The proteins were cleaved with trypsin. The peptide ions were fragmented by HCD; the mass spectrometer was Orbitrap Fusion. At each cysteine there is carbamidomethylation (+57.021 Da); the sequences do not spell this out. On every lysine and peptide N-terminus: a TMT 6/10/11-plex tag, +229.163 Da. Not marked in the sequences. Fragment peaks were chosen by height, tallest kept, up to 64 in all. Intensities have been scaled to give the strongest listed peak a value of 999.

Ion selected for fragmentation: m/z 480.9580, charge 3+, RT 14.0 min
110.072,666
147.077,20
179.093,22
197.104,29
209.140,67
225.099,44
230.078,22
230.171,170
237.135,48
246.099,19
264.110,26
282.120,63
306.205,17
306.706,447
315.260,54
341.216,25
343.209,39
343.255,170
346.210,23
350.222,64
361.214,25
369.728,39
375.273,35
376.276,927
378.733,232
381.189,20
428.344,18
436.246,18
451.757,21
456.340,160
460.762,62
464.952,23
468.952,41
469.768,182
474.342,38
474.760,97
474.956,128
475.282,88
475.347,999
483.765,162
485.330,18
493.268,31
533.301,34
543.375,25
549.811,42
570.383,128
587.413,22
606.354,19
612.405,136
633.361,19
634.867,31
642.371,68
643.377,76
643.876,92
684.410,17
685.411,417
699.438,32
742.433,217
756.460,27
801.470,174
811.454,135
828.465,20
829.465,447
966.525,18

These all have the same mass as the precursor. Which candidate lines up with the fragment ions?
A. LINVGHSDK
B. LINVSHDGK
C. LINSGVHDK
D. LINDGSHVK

Candidate D.

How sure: confident
Fragment matches: 475.347 y2; 376.276 y1; 110.072 imm H; 306.706 y3^2+; 829.465 b6; 685.411 b4; 378.733 y5^2+; 742.433 b5; 801.470 a6; 230.171 cleaved tag; 343.255 b1; 483.765 b7^2+; 456.340 b2; 612.405 y3; 811.454 b6-18; 570.383 b3; 474.956 p-18^3+; 474.760 b7-18^2+; 475.282 p-17^3+; 209.140 internal HV-28; 350.222 y4^2+; 282.120 internal GSH; 315.260 a1; 237.135 internal HV; 225.099 internal SH; 549.811 y8^2+; 369.728 y5-18^2+; 533.301 b8^2+; 699.438 y4; 493.268 y7^2+; 197.104 internal SH-28; 756.460 y5; 264.110 internal GSH-18; 341.216 y4-18^2+; 230.078 internal ND; 381.189 internal GSHV; 966.525 b7; 428.344 a2; 436.246 y6^2+